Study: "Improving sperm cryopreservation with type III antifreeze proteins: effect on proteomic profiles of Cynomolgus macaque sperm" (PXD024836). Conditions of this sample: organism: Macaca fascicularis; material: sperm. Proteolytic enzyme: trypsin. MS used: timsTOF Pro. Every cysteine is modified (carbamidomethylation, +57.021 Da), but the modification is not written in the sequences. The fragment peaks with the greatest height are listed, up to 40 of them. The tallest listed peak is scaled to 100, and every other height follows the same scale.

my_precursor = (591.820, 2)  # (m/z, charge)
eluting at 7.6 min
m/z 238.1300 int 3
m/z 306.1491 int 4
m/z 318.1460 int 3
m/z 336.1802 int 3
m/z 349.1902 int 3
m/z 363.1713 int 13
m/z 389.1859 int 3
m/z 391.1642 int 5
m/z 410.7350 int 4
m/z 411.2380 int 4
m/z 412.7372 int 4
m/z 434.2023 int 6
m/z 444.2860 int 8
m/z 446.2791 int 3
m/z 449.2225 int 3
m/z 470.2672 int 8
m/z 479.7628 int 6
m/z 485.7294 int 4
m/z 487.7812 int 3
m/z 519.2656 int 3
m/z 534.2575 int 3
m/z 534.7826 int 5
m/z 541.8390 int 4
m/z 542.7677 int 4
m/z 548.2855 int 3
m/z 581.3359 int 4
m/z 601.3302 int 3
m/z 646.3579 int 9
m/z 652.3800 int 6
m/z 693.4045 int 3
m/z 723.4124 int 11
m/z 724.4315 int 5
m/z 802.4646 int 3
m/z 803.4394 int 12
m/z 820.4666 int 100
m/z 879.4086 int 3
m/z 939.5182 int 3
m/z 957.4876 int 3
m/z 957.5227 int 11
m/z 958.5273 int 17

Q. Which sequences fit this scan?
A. PQHPAAHGVLR
Estimated confidence: 0.99

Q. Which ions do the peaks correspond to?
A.
444.29 y4
652.38 y6
723.41 y7
820.47 y8
410.74 y8 2+
957.52 y9
363.17 b3
803.44 y8-NH3
534.78 y10-NH3 2+
306.15 int HPA
411.24 y8 2+ isotope

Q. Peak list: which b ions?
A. b3.

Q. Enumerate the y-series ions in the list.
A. y4, y6, y7, y8 and y9.

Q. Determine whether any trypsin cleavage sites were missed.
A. No.